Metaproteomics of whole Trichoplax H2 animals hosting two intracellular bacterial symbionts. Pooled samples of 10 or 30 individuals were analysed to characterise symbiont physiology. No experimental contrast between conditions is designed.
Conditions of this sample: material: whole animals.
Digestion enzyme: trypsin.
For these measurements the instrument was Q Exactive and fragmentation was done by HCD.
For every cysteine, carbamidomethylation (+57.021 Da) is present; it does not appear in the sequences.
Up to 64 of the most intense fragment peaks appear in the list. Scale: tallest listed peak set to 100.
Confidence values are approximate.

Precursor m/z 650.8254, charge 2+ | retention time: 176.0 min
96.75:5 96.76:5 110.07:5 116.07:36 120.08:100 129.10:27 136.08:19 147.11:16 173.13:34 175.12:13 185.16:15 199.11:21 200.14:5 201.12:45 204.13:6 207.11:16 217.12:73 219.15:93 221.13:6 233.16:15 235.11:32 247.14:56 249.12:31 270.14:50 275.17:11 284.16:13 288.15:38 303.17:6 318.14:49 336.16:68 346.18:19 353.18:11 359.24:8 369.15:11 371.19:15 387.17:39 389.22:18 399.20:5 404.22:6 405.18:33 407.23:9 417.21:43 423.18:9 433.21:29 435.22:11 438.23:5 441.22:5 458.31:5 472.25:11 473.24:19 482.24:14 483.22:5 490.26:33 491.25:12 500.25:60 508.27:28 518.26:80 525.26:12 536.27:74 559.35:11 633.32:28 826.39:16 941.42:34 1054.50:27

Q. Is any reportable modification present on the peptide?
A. No, nothing to report.

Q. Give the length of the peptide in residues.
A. Its length is 12 residues.

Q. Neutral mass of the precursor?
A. The expression (m/z − 1.00728) × 2 evaluates to 1299.636 Da.

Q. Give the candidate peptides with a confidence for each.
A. VFIDSVDSYAGK
Chance of being right: 99%

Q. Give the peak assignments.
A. [(147.11, "y1"), (204.13, "y2"), (275.17, "y3"), (438.23, "y4"), (525.26, "y5"), (826.39, "y8"), (941.42, "y9"), (1054.50, "y10"), (247.14, "b2"), (129.10, "y1-H2O"), (219.15, "a2"), (120.08, "imm. F"), (136.08, "imm. Y")]

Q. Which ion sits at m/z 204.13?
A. mz=204.13; ion=y2; description=the last 2 residues (GK), charge 1+